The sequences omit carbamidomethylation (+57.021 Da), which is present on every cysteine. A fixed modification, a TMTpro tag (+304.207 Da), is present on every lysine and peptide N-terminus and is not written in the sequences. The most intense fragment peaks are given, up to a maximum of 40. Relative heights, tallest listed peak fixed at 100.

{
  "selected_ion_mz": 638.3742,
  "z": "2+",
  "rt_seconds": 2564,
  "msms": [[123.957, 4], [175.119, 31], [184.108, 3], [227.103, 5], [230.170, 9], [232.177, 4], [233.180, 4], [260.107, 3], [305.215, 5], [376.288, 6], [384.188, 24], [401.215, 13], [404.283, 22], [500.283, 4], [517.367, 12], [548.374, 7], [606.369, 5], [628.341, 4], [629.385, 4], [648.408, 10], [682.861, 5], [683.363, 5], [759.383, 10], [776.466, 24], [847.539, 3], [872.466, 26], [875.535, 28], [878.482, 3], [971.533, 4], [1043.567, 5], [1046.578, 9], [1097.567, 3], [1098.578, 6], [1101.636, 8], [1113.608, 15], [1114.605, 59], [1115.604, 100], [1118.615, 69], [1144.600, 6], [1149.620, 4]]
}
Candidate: VIMQVPER, probability 0.99
Error: -0.2 ppm; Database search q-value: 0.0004; Organism: Mus musculus; Specificity: one end was not made by the enzyme; Order not shown by the fragments: P6-E7
Fragment ions:
mz,ion
175.119,y1
401.215,y3
500.283,y4
628.341,y5
759.383,y6
872.466,y7
404.283,b1
517.367,b2
648.408,b3
776.466,b4
875.535,b5
1101.636,b7
384.188,y3-17
376.288,a1
847.539,a5
305.215,cleaved tag

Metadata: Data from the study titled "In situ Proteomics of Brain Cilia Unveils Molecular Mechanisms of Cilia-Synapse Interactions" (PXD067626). Taxonomy: Mus musculus. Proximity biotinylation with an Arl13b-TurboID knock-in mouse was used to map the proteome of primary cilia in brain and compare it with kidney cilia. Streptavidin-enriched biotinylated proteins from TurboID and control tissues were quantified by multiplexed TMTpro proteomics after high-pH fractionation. Experimental condition: extract: streptavidin-enriched biotinylated proteins; fraction: fraction 7. Proteins were digested with trypsin. Ion dissociation was performed by HCD.